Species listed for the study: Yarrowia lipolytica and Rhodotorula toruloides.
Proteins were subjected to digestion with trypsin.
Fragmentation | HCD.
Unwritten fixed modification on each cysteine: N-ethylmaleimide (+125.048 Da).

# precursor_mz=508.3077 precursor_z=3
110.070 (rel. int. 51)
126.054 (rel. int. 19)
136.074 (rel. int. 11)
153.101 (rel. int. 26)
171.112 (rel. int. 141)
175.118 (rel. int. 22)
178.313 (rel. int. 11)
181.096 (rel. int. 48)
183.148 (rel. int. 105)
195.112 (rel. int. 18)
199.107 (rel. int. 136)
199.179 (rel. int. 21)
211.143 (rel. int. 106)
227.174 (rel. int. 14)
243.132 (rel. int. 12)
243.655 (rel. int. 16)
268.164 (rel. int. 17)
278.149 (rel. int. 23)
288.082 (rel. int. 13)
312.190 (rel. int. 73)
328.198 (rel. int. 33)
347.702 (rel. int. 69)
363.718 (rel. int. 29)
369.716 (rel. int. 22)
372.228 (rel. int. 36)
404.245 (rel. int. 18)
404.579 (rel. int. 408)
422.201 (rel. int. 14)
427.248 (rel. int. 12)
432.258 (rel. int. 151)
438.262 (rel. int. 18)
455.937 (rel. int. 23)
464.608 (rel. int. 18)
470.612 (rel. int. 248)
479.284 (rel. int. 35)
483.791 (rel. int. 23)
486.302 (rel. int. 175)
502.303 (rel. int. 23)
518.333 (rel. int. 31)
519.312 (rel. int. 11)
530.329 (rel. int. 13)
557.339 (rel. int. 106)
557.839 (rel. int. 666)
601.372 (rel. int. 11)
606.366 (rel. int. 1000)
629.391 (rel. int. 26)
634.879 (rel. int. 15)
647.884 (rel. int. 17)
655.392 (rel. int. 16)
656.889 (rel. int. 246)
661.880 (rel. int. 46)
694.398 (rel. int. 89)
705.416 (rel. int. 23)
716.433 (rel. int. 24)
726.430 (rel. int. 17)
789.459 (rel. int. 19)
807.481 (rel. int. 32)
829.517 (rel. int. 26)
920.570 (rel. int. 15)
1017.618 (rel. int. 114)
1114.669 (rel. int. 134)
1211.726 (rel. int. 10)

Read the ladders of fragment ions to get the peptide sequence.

For precursor m/z 508.3077 and charge 3+: neutral mass 1521.901 Da.

The y ions, taken from the C-terminus, build up from water plus a proton (19.018):
y1 175.118: +156.100 = R
y(n) 486.302: +311.184 = a gap, not read here
y(n) 557.339: +71.037 = A
y(n) 694.398: +137.059 = H
y(n) 807.481: +113.083 = L/I
y(n) 920.570: +113.089 = L/I
y(n) 1017.618: +97.048 = P
y(n) 1114.669: +97.051 = P
y(n) 1211.726: +97.057 = P
From the last y ion to the whole peptide (MH+): 311.18 = a gap, not read here

b ladder, starting at 1.007 for a proton, read from the N-terminus:
b2 211.143: +210.136 = a gap that could be L/I + P
b3 312.190: +101.047 = T
b(n) 716.433: +404.243 = a gap, not read here
b(n) 829.517: +113.084 = L/I

Partial sequence: [210.136]TPPPLLHA[311.184]R. Read L as L or I.

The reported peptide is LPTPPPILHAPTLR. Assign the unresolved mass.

- LP: calculated 210.137, observed 210.136
- PTL: calculated 311.185, observed 311.184
Whole peptide: calculated 1521.903 Da, measured 1521.901.

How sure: secure
Marked peaks:
* 110.070 = imm H
* 171.112 = internal PT-CO
* 175.118 = y1
* 181.096 = internal PT-H2O
* 183.148 = a2
* 195.112 = internal PP
* 199.107 = internal PT
* 199.179 = internal IL-CO
* 211.143 = b2
* 227.174 = internal IL
* 243.655 = y4(2+)
* 312.190 = b3
* 347.702 = y6(2+)
* 404.245 = y7(2+)
* 404.579 = y11(3+)
* 438.262 = y12(3+)
* 470.612 = y13(3+)
* 483.791 = b9(2+)
* 486.302 = y4
* 502.303 = precursor-H2O(3+)
* 518.333 = internal PPPIL
* 519.312 = b10(2+)
* 557.339 = y5
* 557.839 = y10(2+)
* 606.366 = y11(2+)
* 647.884 = y12-H2O(2+)
* 655.392 = internal PPPILH
* 656.889 = y12(2+)
* 694.398 = y6
* 705.416 = y13(2+)
* 716.433 = b7
* 807.481 = y7
* 829.517 = b8
* 920.570 = y8
* 1017.618 = y9
* 1114.669 = y10
* 1211.726 = y11